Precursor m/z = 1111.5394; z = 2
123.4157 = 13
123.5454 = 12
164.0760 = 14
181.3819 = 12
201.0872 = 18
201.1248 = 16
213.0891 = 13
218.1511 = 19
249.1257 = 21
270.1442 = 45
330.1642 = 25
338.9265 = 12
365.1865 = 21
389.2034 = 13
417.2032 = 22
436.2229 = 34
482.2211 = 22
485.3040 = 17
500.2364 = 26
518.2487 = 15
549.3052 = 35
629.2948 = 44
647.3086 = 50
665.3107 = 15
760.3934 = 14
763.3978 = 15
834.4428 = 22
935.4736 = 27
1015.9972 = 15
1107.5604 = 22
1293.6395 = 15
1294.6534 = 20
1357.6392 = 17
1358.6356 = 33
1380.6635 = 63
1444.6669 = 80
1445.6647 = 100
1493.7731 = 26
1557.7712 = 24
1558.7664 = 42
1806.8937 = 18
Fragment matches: y(2)-NH3 201.1248, y(2) 218.1511, internal TF 249.1257, b(3)-H2O 270.1442, internal TVE 330.1642, y(3) 365.1865, a(4) 389.2034, b(4) 417.2032, y(4) 436.2229, b(5)-H2O 500.2364, b(5) 518.2487, y(5) 549.3052, b(6)-H2O 647.3086, b(6) 665.3107, b(7)-H2O 760.3934, y(7) 763.3978, y(8) 834.4428, y(9) 935.4736, y(11) 1107.5604, y(13)-CH4SO 1293.6395, y(13)-CH4SO isotope 1294.6534, y(13) 1357.6392, y(14)-CH4SO 1380.6635, y(14) 1444.6669, y(14) isotope 1445.6647, y(15) 1557.7712, y(15) isotope 1558.7664
Candidate peptides:
1. STVETFISSM[+31.9898]TATADVLAM[+15.9949]AK (confidence 0.90)
Modified residues: dioxidation on M10 and oxidation on M19
Chemical formula: C93H156N22O36S2
Calculated mass: 2221.0494 Da
Precursor mass error: +6.7 ppm
Bonds covered: 13 of 20
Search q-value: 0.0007
Neutral mass: 2221.064 Da
Order not shown by the fragments: S1-E4, S9-M10, T11-A12, D15-V16, A20-K21

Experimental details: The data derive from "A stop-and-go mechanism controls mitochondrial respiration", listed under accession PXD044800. Material from Saccharomyces cerevisiae was analysed. Recorded for this sample: material: mitochondria. Digestion was done with trypsin. Note that the instrument was Orbitrap Exploris 480.